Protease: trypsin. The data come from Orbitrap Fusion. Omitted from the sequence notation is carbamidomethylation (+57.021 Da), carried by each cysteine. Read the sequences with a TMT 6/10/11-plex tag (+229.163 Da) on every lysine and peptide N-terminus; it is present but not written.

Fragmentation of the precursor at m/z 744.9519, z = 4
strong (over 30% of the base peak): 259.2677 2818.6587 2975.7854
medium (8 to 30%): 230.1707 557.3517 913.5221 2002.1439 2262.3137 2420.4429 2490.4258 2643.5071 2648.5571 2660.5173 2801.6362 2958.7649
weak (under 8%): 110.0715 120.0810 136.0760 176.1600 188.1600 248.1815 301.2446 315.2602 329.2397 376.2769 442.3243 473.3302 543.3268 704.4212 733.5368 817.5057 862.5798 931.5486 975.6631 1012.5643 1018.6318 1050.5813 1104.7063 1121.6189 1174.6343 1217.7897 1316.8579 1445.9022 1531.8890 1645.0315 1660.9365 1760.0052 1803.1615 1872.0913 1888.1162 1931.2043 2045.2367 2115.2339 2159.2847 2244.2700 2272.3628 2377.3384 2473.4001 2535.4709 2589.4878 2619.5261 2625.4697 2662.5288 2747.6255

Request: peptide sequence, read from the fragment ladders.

Taking the precursor at m/z 744.9519 with its charge of 4+, we get a neutral mass of 2975.778 Da.

y series from the C-terminal end, starting value H2O + H+ (19.018):
y1 376.2769: +357.2591 = K(+229.16)
y2 733.5368: +357.2599 = K(+229.16)
y3 862.5798: +129.0430 = E
y4 975.6631: +113.0833 = L/I
y5 1104.7063: +129.0432 = E
y6 1217.7897: +113.0834 = L/I
y7 1316.8579: +99.0682 = V
y8 1445.9022: +129.0443 = E
y9 1803.1615: +357.2593 = K(+229.16)
y ion 2420.4429: +617.2814 = residues left unassigned
y ion 2535.4709: +115.0280 = D
y ion 2648.5571: +113.0862 = L/I
From: last y ion; to: whole peptide (MH+); difference: 328.23 = V with the terminal +229.16

From a start of one proton (1.007), the b ions read from the N-terminal end:
b1 329.2397: +328.2324 = V with the terminal +229.16
b2 442.3243: +113.0846 = L/I
b3 557.3517: +115.0274 = D
b4 704.4212: +147.0695 = F
b5 817.5057: +113.0845 = L/I
b6 931.5486: +114.0429 = N
b8 1174.6343: +243.0857 = a gap that fits D + Q, or E + N, or G + W (order open)
b9 1531.8890: +357.2547 = K(+229.16)
b10 1660.9365: +129.0475 = E
b11 1760.0052: +99.0687 = V
b13 2002.1439: +242.1387 = a gap that fits E + L/I (order open)
b14 2115.2339: +113.0900 = L/I
b15 2244.2700: +129.0361 = E
MH+ - H2O - last b ion: 714.51 = tentatively K(+229.16) + K(+229.16)

These singly charged ions give only part of the sequence: VLDFLN[243.0857]KEVLELEKK. L is written for L/I.

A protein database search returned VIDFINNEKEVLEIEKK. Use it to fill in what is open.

243.0857 = NE (calculated 243.086)
The peptide's calculated mass is 2975.772 Da.

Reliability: almost certain
What each peak is: 376.2769 = y1, 733.5368 = y2, 862.5798 = y3, 975.6631 = y4, 1104.7063 = y5, 1217.7897 = y6, 1316.8579 = y7, 1445.9022 = y8, 1803.1615 = y9, 2420.4429 = y14, 2535.4709 = y15, 2648.5571 = y16, 329.2397 = b1, 442.3243 = b2, 557.3517 = b3, 704.4212 = b4, 817.5057 = b5, 931.5486 = b6, 1174.6343 = b8, 1531.8890 = b9, 1660.9365 = b10, 1760.0052 = b11, 2002.1439 = b13, 2115.2339 = b14, 2244.2700 = b15, 301.2446 = a1, 120.0810 = imm. F, 230.1707 = tag ion